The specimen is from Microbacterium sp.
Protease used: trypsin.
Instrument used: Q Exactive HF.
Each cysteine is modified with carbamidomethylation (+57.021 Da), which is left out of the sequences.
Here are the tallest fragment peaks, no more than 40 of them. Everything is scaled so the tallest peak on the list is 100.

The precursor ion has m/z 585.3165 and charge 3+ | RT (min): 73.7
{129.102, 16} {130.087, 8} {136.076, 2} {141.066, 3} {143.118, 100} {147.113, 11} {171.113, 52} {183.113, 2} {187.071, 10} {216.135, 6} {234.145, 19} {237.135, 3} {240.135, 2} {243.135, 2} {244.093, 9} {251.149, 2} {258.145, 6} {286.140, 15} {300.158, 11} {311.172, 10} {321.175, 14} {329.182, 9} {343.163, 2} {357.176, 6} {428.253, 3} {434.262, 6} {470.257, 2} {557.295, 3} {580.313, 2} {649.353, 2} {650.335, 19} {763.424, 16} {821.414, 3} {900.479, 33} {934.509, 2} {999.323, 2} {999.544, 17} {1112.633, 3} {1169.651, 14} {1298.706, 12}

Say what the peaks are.
147.113 y1 +K | 234.145 y2 +S | 321.175 y3 +S | 434.262 y4 +L | 650.335 y6 +SE | 763.424 y7 +I | 900.479 y8 +H | 999.544 y9 +V | 1112.633 y10 +L | 1169.651 y11 +G | 1298.706 y12 +E | 171.113 b2 +VA | 286.140 b3 +D | 343.163 b4 +G | 129.102 y1-H2O | 130.087 y1-NH3 | 216.135 y2-H2O | 143.118 a2 | 258.145 a3 | 187.071 internal AD | 237.135 internal VH | 243.135 internal IE | 244.093 internal ADG | 251.149 internal HI | 300.158 internal GIE | 357.176 internal ADGI

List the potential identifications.
#1 VADGIEGLVHISELSSK [99%]

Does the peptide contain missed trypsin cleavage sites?
Zero missed sites.

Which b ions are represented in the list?
b2, b3 and b4.

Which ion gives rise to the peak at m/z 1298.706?
The signal at m/z 1298.706 corresponds to y12, namely the last 12 residues (EGLVHISELSSK), charge 1+.

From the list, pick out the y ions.
y1, y2, y3, y4, y6, y7, y8, y9, y10, y11 and y12.